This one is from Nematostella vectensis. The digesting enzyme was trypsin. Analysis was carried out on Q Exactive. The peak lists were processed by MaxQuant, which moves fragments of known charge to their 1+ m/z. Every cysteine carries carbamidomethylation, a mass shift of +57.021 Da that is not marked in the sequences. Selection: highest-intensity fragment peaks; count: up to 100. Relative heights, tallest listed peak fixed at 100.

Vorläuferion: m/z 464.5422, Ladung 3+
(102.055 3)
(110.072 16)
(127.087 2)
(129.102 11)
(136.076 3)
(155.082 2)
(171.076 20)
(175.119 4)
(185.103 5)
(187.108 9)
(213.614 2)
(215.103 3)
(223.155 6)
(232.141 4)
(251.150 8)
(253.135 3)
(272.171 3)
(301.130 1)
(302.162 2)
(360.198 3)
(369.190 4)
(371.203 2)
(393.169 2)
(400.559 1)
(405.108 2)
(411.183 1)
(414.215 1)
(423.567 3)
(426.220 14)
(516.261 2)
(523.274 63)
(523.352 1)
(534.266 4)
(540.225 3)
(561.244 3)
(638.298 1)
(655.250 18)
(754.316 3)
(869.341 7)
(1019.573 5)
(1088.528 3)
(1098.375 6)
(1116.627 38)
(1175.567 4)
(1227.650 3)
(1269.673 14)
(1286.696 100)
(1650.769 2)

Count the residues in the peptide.
It contains 12 residues.

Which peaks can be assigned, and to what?
175.119: y1 +R
232.141: y2 +G
185.103: y3^2 +H
426.220: y4 +G
213.614: y4^2
523.274: y5 +P
638.298: y6 +D
369.190: y7^2 +V
251.150: b2 +HL
411.183: b3 +C
540.225: b4 +E
655.250: b5 +D
754.316: b6 +V
869.341: b7 +D
393.169: b3-H2O
223.155: a2
405.108: int CED
102.055: imm E
110.072: imm H

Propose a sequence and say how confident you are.
HLCEDVDPGHGR
Certainty: 0.99

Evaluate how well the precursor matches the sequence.
The theoretical m/z is 464.5422, which gives an error of 0.0 ppm.

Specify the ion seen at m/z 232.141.
m/z 232.141 is labelled y2, which refers to the last 2 residues (GR), charge 1+.